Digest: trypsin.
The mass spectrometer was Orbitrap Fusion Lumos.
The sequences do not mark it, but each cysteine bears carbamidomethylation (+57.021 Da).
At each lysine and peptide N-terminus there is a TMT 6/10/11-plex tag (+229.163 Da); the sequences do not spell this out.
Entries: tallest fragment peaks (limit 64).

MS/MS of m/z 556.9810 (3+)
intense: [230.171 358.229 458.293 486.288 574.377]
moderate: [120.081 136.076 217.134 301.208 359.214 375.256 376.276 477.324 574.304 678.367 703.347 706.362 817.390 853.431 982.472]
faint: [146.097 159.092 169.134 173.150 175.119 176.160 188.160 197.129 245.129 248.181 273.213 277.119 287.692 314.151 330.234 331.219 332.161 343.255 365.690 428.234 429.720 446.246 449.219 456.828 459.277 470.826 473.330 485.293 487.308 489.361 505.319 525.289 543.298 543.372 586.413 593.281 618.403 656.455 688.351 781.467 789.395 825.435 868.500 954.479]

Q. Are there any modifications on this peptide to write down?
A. No, none.

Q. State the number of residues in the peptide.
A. Its length is 10 residues.

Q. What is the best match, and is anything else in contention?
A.
1) EPSYFEIPTK (98%)

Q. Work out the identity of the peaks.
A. 376.276 -> y1, 477.324 -> y2, 574.377 -> y3, 287.692 -> y3^2, 359.214 -> b1, 543.298 -> b3, 706.362 -> b4, 853.431 -> b5, 982.472 -> b6, 525.289 -> b3-H2O, 688.351 -> b4-H2O, 331.219 -> a1, 678.367 -> a4, 825.435 -> a5, 954.479 -> a6, 120.081 -> immonium F, 136.076 -> immonium Y, 230.171 -> cleaved tag

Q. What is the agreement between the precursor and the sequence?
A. Since the calculated m/z is 556.9798, the error works out to +2.1 ppm.